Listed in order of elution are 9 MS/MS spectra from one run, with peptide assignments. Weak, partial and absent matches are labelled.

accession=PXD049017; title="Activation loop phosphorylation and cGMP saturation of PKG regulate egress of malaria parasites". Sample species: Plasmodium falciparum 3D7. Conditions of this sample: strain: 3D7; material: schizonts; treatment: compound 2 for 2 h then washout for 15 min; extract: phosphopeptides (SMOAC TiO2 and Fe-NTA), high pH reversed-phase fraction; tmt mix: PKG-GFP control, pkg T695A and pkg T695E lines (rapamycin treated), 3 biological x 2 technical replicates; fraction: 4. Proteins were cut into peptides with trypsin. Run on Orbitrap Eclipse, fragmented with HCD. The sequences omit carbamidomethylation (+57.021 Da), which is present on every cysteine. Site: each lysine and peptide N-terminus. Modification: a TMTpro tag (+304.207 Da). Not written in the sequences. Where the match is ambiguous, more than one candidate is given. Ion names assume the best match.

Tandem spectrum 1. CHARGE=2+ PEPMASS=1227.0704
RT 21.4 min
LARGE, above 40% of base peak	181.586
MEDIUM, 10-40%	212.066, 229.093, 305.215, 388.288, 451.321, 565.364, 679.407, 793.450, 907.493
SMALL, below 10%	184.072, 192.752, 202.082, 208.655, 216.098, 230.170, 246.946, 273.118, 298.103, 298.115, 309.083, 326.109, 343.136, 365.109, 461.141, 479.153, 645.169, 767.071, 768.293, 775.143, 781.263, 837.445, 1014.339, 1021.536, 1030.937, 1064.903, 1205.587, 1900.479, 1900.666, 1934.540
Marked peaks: nothing assigned
Best match: not identified

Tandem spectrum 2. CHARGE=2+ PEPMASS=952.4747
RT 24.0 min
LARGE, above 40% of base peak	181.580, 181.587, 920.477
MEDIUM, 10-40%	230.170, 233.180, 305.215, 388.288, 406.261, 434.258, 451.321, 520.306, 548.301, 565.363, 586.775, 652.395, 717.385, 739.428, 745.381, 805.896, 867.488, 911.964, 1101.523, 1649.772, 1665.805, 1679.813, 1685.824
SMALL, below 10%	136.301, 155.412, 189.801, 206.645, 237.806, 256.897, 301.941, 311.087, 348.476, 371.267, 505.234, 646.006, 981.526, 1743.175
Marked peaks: y1 +K 451.321 | y2 +N 565.363 | y3 +S 652.395 | y4 +S 739.428 | y5 +Q 867.488 | y6 +N 981.526 | b1 +E 434.258 | b2 +N 548.301 | b4-CH4SO 745.381 | b7-CH4SO 1101.523 | a1 406.261 | a2 520.306 | precursor-CH4SO^2 920.477 | intact tag 305.215
Best match: ENM(ox)NNNQSSNK
Assignment confidence: 99%
Mods: oxidation on M3
Chemical formula: C63[13C]14H128N20[15N]4O29S

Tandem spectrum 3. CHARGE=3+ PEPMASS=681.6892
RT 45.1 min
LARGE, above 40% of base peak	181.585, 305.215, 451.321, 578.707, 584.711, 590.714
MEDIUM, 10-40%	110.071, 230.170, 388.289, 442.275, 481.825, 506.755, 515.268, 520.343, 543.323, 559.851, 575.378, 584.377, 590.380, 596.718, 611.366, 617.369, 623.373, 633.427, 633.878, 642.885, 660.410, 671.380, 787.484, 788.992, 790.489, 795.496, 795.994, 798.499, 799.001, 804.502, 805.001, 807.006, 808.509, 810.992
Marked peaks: y1 +K 451.321 | b1 +H 442.275 | b2 +T 543.323 | b3 +Q 671.380 | y3-H3PO4 633.427 | H immonium 110.071 | intact tag 305.215
Best match: HTQQNNLGDS(ph)LK
Assignment confidence: 55%

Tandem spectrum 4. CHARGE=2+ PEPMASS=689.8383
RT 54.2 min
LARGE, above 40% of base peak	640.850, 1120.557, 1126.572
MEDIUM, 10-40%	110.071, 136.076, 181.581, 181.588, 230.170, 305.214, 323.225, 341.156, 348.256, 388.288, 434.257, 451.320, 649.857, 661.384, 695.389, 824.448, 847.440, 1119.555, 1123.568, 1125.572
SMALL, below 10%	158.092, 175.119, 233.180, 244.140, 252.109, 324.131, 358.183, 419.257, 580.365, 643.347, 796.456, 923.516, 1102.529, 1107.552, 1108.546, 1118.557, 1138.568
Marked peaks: y1 +R 175.119 | b1 +E 434.257 | b3 +LN 661.384 | b4 +Y 824.448 | b5 +V 923.516 | y1-NH3 158.092 | y2-H3PO4 244.140 | y3-H3PO4 358.183 | y7-H3PO4 847.440 | a4 796.456 | precursor-H3PO4^2 640.850 | Y immonium 136.076 | intact tag 305.214
Best match: ELNYVNS(ph)R
Assignment confidence: 95%
Mods: phosphorylation on S7
Chemical formula: C50[13C]7H93N14[15N]2O21P

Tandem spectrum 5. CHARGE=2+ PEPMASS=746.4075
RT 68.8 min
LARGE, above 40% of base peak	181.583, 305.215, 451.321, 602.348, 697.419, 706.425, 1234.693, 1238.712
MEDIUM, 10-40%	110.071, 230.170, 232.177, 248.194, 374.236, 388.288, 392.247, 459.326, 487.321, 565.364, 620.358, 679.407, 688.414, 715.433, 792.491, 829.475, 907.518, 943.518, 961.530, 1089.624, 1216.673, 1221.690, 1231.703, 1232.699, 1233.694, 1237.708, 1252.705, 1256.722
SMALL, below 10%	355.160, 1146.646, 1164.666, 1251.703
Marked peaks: y1 +K 451.321 | y2 +N 565.364 | y3 +N 679.407 | y4 +I 792.491 | y5 +D 907.518 | b2-H3PO4 487.321 | b3-H3PO4 602.348 | b4-H3PO4 715.433 | b5-H3PO4 829.475 | b6-H3PO4 943.518 | precursor-H3PO4^2 697.419 | intact tag 305.215
Best match: S(ph)LDINNK
Assignment confidence: 95%
Mods: phosphorylation on S1
Chemical formula: C49[13C]14H109N12[15N]4O22P

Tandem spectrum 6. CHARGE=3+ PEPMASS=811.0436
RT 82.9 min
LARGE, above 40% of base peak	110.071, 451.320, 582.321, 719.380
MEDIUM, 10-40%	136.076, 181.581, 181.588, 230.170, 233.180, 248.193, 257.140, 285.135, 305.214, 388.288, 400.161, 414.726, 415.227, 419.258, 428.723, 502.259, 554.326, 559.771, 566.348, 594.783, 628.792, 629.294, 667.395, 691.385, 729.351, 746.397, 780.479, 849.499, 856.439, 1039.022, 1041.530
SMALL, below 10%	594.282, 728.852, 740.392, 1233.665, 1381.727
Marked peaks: nothing assigned
Best match: no peptide assigned

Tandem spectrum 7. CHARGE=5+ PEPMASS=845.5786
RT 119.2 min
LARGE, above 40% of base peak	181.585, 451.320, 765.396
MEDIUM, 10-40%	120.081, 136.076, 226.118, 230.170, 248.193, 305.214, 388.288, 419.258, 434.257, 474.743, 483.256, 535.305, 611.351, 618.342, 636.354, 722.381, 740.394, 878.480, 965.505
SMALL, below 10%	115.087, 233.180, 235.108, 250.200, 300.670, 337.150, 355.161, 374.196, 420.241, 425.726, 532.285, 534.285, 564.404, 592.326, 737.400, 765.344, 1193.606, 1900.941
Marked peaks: nothing assigned
Best match: no reliable match

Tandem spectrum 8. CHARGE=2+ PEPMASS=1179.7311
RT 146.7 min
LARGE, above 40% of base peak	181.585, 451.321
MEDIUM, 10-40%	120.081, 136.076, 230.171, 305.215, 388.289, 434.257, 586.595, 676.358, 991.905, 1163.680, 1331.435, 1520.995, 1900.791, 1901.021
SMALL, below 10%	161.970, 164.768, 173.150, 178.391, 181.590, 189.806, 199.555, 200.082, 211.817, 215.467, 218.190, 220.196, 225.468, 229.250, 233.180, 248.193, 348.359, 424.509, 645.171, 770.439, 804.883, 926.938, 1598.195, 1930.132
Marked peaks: nothing assigned
Best match: not identified

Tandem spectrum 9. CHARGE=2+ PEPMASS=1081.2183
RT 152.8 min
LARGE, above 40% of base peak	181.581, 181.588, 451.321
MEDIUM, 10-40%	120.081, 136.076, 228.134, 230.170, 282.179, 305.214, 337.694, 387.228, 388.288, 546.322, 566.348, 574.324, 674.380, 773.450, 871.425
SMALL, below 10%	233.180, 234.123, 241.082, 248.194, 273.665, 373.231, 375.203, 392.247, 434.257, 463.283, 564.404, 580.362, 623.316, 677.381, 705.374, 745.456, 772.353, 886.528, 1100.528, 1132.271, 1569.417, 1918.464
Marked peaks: nothing assigned
Best match: unassigned